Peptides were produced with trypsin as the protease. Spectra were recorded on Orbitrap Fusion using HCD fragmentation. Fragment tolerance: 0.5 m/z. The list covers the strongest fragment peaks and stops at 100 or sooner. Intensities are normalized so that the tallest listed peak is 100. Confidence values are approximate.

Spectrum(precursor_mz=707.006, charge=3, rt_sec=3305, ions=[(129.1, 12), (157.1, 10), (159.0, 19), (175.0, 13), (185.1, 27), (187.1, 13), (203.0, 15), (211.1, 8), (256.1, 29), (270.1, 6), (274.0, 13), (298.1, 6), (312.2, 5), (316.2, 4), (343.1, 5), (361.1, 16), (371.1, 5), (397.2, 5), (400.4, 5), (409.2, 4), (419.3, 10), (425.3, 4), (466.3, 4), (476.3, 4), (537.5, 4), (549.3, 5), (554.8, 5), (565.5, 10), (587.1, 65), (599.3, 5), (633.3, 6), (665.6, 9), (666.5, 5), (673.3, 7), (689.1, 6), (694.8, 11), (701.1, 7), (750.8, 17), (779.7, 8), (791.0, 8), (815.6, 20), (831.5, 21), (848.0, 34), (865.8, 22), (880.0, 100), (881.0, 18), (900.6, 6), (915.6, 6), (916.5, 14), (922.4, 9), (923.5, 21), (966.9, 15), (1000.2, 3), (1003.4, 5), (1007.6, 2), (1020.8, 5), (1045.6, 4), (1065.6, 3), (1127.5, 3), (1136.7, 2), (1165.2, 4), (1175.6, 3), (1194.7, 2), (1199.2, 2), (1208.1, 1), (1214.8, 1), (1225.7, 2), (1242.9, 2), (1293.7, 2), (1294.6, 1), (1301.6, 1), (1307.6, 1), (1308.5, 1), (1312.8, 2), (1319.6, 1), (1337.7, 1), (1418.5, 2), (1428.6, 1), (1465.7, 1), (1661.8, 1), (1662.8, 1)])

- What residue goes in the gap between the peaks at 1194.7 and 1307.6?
  A difference of 112.9 is observed; it matches leucine or isoleucine (L/I), residue mass 113.1.

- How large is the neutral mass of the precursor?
  2117.996 Da = 3 × (m/z − 1.00728).

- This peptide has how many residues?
  19 amino acid residues.

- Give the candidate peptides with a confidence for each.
  DSASPPEQLELDGWKATM[+15.9949]K (prob. 0.99)

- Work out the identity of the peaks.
  y_15++: 880.0
y_15+++: 587.1
b_3-H2O: 256.1
b_2-H2O: 185.1
y_16++: 923.5
y_14++: 831.5
imm. W: 159.0
b_4: 361.1
b_2: 203.0
a_2: 175.0
b_3: 274.0
y_1-H2O: 129.1
y_7++: 419.3
precursor-H2O+++: 701.1
b_4-H2O: 343.1
y_14+++: 554.8
y_4: 466.3
y_9: 1065.6
y_10: 1194.7
y_14 isotope: 1662.8
y_11: 1307.6
y_11 isotope: 1308.5
y_14: 1661.8